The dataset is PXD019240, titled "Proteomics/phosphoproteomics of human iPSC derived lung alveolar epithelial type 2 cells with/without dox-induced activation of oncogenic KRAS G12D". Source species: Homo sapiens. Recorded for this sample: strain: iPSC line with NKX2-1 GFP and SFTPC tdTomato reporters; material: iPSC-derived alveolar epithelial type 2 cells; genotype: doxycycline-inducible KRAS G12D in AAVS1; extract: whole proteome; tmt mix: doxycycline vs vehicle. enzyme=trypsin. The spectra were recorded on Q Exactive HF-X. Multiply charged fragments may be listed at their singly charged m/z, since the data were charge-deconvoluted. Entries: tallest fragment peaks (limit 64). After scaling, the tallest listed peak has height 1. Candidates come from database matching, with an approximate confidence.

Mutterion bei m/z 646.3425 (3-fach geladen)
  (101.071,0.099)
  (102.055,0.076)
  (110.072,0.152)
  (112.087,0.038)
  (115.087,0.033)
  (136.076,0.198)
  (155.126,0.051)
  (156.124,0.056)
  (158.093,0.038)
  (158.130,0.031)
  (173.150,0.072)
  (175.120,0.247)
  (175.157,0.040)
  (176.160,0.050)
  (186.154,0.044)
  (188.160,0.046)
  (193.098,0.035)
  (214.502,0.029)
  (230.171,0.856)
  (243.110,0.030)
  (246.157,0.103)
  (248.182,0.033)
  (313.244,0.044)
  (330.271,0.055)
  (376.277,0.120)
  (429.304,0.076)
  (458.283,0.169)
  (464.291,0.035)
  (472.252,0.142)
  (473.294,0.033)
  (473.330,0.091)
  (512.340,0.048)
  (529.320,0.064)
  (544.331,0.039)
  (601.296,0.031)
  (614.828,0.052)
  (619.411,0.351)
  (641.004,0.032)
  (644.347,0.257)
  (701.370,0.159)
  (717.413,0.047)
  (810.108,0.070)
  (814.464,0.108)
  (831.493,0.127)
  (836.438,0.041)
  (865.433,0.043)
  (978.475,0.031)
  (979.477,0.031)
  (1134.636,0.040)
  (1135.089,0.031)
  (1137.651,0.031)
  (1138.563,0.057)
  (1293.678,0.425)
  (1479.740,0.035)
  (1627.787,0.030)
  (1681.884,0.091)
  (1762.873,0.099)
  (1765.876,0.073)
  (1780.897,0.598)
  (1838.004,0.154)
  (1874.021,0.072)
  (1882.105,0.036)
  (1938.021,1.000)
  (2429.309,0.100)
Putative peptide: (tmt)-K(succ)ADGYNQPDSK(tmt)R
Probability: 90%
Molecular formula: C77[13C]8H135N21[15N]2O28
Error: +0.0 ppm
Observed mass: 1936.006 Da
Peak identities: 101.071 Imm-Q; 112.087 Imm-R-NH3; 136.076 Imm-Y; 158.093 y1-NH3; 175.120 y1; 230.171 tag ion; 458.283 b1; 529.320 b2; 619.411 y3; 644.347 b3; 701.370 b4; 717.413 y4-NH3; 814.464 y5-NH3; 831.493 y5; 978.475 b6; 979.477 b6 13C; 1293.678 y9; 1479.740 y11